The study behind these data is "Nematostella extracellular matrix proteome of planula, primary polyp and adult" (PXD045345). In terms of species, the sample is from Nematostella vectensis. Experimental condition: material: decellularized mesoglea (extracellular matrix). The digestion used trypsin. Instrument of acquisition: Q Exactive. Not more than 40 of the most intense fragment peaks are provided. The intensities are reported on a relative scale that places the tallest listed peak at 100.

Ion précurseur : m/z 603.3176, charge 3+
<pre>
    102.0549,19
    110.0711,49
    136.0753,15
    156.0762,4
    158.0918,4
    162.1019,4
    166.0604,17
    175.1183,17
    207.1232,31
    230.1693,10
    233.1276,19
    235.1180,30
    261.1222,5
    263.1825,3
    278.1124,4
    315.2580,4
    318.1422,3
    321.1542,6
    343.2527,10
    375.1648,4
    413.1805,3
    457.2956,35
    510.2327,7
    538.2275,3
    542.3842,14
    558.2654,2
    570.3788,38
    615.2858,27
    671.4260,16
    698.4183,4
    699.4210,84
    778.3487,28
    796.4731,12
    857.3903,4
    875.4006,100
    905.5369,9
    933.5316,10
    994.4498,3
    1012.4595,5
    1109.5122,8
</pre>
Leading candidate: [+229.1629]-LNLEPHPYGGYYR [very strong, 99%]
Elemental formula: C82[13C]4H123N20[15N]O22
Calculated monoisotopic mass: 1806.9256 Da
Matched intensity: 93%
Bonds covered: 10 of 12
Protein match: DUF985 domain-containing protein (NEMVEDRAFT_v1g192342, A7SQ90)
Location: 13-25
Protein's organism: Nematostella vectensis
Precursor neutral mass: 1806.931 Da
Peak labels: [(102.0549, "immonium E"), (110.0711, "immonium H"), (136.0753, "immonium Y"), (158.0918, "y1-NH3"), (175.1183, "y1"), (207.1232, "int(PH-CO)"), (230.1693, "whole tag"), (233.1276, "int(PY-CO)"), (235.1180, "int(PH)"), (261.1222, "int(PY)"), (278.1124, "int(YGG)"), (315.2580, "a1"), (318.1422, "int(PYG)"), (321.1542, "y2-NH3"), (343.2527, "b1"), (375.1648, "int(PYGG)"), (457.2956, "b2"), (538.2275, "int(PYGGY)"), (542.3842, "a3"), (558.2654, "y4"), (570.3788, "b3"), (615.2858, "y5"), (671.4260, "a4"), (699.4210, "b4"), (778.3487, "y6"), (796.4731, "b5"), (875.4006, "y7"), (905.5369, "a6"), (933.5316, "b6"), (1012.4595, "y8"), (1109.5122, "y9")]